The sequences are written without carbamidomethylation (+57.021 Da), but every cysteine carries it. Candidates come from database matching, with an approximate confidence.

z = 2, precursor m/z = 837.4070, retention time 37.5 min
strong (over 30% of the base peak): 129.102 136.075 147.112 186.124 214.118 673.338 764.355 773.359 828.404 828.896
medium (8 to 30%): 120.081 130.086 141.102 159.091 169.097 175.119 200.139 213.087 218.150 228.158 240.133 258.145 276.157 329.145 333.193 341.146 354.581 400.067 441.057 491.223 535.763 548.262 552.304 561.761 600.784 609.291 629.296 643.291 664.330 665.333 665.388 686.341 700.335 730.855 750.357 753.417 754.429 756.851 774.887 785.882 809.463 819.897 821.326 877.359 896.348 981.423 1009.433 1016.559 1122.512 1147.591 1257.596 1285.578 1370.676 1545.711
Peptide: unknown
Neutral mass: 1672.799 Da

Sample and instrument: Digestion protease: trypsin. The measurements were made on Q Exactive.